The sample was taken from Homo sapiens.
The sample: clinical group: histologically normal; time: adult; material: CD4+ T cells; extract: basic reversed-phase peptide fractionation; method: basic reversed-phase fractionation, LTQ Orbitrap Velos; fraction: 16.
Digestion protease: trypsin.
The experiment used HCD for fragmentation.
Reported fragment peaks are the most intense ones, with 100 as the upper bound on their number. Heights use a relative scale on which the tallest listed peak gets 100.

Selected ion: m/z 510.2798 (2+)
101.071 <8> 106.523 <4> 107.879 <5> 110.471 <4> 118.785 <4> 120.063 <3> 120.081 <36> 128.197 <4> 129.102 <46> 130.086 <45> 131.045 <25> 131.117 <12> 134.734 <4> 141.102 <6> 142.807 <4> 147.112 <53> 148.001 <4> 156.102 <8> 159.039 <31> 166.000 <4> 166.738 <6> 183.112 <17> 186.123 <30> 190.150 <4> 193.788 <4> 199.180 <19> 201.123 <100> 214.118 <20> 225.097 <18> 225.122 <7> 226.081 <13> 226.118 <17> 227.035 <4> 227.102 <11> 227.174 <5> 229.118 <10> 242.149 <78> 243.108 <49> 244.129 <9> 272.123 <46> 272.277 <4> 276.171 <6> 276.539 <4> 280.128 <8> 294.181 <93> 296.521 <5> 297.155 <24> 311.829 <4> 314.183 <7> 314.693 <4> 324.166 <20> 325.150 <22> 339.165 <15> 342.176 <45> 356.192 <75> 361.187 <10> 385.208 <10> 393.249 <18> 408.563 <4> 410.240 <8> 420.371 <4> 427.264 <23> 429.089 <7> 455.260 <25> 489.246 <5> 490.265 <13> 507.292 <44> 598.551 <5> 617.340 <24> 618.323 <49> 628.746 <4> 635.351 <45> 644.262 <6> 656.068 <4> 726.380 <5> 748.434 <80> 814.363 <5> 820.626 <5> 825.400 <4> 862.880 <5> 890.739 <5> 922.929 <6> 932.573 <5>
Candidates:
1) [+43.0058]-DILQNVFK (confident, 99%)
Modifications: carbamylation on the N-terminus | Chemical formula: C46H74N12O14 | Intensity explained: 53% | Protein's organism: Homo sapiens | Measured neutral mass: 1018.545 Da
Peaks accounted for:
ion	m/z
y2	294.181
y6	748.434
int. LQN	356.192
y1	147.112
y5-NH3	618.323
y1-H2O	129.102
b2	272.123
y1-NH3	130.086
int. QNV	342.176
y5	635.351
y4	507.292
imm F	120.081
b1	159.039
int. LQNV	455.260
a1	131.045
y3	393.249
y4-NH3	490.265
int. NVF	361.187
b3	385.208
a2	244.129
imm Q	101.071
y2-H2O	276.171
int. QNVF	489.246
b6	726.380